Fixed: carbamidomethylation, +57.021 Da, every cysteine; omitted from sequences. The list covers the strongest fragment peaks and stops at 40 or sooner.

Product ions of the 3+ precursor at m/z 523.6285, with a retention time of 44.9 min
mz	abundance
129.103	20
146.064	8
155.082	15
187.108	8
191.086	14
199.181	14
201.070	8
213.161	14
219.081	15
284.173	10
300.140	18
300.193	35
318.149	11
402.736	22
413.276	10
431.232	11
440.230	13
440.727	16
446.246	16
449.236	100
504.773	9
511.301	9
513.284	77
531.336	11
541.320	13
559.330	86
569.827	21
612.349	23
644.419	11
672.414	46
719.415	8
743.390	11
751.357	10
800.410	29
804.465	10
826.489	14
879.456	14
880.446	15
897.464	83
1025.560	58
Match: KMSVIIPGMTLNHK, firm
Modified residues: none; Backbone bonds with an ion: 8 of 13; Species: Homo sapiens; Neutral mass: 1567.864 Da
Peak identities: 129.103 = y1-H2O | 155.082 = internal PG | 187.108 = internal SV | 191.086 = internal MS-CO | 201.070 = internal MS-H2O | 213.161 = internal VI | 219.081 = internal MS | 284.173 = y2 | 300.140 = internal MSV-H2O | 300.193 = internal SVI | 318.149 = internal MSV | 413.276 = internal SVII | 431.232 = internal MSVI | 440.230 = y8-H2O++ | 440.727 = y8-NH3++ | 446.246 = b4 | 449.236 = y8++ | 511.301 = y4 | 531.336 = a5 | 541.320 = b5-H2O | 559.330 = b5 | 612.349 = y5 | 644.419 = a6 | 672.414 = b6 | 743.390 = y6 | 800.410 = y7 | 826.489 = b8 | 879.456 = y8-H2O | 880.446 = y8-NH3 | 897.464 = y8

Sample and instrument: The sample material stems from Homo sapiens. Enzymatic digestion was performed using trypsin. Method used for fragmentation: HCD.